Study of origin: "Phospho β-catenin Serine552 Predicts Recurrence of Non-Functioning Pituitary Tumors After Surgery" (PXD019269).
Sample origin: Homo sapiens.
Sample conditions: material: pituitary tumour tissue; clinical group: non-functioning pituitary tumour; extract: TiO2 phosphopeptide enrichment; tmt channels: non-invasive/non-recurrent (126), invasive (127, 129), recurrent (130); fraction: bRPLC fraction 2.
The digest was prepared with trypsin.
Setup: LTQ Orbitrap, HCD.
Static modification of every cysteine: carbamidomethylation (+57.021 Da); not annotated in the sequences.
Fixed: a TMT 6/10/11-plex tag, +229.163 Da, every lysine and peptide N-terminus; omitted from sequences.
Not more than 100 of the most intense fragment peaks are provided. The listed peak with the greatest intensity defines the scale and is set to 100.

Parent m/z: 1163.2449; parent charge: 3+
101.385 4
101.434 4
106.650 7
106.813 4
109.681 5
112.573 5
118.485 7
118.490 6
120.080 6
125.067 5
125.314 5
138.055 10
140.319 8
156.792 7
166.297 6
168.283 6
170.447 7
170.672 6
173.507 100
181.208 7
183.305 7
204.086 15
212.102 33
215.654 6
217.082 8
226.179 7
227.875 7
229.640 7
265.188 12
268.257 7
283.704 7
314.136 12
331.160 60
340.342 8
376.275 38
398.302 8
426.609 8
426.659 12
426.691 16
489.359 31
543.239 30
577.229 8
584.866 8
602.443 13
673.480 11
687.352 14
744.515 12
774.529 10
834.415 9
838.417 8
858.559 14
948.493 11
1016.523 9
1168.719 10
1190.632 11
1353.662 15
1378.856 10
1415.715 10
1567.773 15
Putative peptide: TM(ox)LEDLGM(ox)DDEGDDDPVPLPNVNAAILK (strong)
Elemental formula: C143[13C]8H245N33[15N]2O54S2
Monoisotopic mass: 3486.7152 Da
Precursor error: -0.7 ppm
Intensity explained: 21%
Cleavages seen: 9 of 27
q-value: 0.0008
Protein: S-phase kinase-associated protein 1 (SKP1, P63208)
Protein positions: 29-56
Organism: Homo sapiens
Residues whose order the peaks leave open: T1-L6, G7-V17, P18-L19, P20-V22
Assignments: 376.275 [y1], 489.359 [y2], 584.866 [y9++], 602.443 [y3], 673.480 [y4], 744.515 [y5], 858.559 [y6], 948.493 [b6], 1168.719 [y9], 1378.856 [y11]